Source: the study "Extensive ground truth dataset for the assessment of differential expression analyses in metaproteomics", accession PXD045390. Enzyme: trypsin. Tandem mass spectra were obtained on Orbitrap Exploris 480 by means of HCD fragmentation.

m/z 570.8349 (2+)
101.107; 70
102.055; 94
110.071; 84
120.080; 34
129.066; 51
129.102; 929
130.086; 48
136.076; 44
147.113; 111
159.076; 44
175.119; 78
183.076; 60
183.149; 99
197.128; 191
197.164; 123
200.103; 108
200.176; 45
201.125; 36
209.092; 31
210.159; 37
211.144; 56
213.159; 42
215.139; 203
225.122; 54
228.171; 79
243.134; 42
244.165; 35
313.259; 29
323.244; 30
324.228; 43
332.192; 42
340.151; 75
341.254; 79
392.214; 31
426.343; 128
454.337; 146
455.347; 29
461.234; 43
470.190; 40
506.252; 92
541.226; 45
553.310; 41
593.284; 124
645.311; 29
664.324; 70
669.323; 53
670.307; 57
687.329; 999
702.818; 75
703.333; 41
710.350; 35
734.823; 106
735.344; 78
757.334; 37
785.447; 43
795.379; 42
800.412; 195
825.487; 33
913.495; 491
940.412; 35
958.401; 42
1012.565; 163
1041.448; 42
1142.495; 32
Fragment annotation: 147.113 y1 +K; 332.192 y3 +NA; 461.234 y4 +E; 687.329 y6 +PE; 800.412 y7 +I; 913.495 y8 +L; 1012.565 y9 +V; 228.171 b2 +KV; 341.254 b3 +L; 454.337 b4 +I; 129.102 y1-H2O; 130.086 y1-NH3; 201.125 y2-NH3; 669.323 y6-H2O; 670.307 y6-NH3; 210.159 b2-H2O; 211.144 b2-NH3; 323.244 b3-H2O; 324.228 b3-NH3; 101.107 a1; 200.176 a2; 313.259 a3; 426.343 a4; 213.159 internal VL; 470.190 internal PEEN; 541.226 internal PEENA; 102.055 Imm-E
Suggested sequence: KVLIPEENAK, probability 99%
Modified residues: none; Elemental formula: C51H89N13O16; Precursor error: +0.2 ppm; Intensity explained: 63%; Cleavages seen: 7 of 9; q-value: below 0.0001; Stretches of unproven order: P5-E6, N8-A9